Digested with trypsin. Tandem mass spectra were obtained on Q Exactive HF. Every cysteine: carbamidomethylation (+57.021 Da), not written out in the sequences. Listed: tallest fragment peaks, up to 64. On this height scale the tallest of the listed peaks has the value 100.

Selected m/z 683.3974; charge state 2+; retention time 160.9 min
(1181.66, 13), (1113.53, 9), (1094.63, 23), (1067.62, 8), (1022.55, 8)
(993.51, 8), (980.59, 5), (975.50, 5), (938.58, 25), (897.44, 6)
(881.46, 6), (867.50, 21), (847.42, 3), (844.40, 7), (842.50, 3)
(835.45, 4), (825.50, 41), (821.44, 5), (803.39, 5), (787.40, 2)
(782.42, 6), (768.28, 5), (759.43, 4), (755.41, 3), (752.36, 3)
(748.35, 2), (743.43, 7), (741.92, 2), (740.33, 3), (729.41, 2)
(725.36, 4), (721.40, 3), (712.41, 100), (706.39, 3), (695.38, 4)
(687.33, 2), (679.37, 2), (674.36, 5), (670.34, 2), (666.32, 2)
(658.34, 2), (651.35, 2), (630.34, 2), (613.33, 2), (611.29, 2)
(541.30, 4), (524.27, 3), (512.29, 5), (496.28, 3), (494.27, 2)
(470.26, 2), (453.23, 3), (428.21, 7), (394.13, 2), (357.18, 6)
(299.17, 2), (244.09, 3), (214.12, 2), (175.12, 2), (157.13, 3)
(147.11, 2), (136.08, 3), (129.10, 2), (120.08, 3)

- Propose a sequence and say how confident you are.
  #1 ALNELLPQLAQR (prob. 0.99)

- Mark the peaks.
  {"712.41": "y6", "825.50": "y7", "938.58": "y8", "1181.66": "y10", "1067.62": "y9", "428.21": "b4", "357.18": "internal-LNE", "541.30": "b5", "695.38": "y6-NH3", "524.27": "b5-NH3", "244.09": "internal-NE", "157.13": "a2", "175.12": "y1", "470.26": "y4-NH3", "299.17": "b3"}
Another precursor seems to contribute: VNFDDYTVNLGGLKDHIK, charge 3, m/z 683.36; its peaks: y1 147.11, b2 214.12, y4 512.29, y8 867.50, y9 980.59, y10 1094.63